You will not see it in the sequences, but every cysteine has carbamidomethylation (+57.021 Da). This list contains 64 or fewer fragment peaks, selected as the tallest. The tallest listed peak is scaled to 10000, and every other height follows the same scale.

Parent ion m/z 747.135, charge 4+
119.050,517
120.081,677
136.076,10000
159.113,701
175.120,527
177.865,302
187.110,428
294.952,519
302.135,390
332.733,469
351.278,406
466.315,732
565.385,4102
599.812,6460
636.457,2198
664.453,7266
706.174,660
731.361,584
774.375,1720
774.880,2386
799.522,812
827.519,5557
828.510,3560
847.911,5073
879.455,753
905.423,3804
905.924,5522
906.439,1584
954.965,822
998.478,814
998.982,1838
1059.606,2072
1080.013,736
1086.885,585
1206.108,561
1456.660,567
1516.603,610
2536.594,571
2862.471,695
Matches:
- RPLVVVYYSVDFSFDYRAATQFWR | 0.99
Matched intensity: 85%
Protein match: Protein disulfide-isomerase A4 (PDIA4, P13667)
Taxon: Homo sapiens
Residues the ladder does not order: R1-V4, S13-D15, Y16-R17, A18-W23
Peak identities: 175.120 -> y1, 879.455 -> y7, 599.812 -> y9^2, 774.375 -> y12^2, 847.911 -> y13^2, 905.423 -> y14^2, 954.965 -> y15^2, 998.478 -> y16^2, 1080.013 -> y17^2, 466.315 -> b4, 565.385 -> b5, 664.453 -> b6, 332.733 -> b6^2, 827.519 -> b7, 1059.606 -> b9-18, 636.457 -> a6, 799.522 -> a7, 159.113 -> internal-SV-28, 187.110 -> internal-SV, 302.135 -> internal-SVD, 120.081 -> immonium F, 136.076 -> immonium Y, 774.880 -> y12^2+i, 905.924 -> y14^2+i, 998.982 -> y16^2+i

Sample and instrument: Species: Homo sapiens. Digest: trypsin. How were the ions fragmented? By HCD.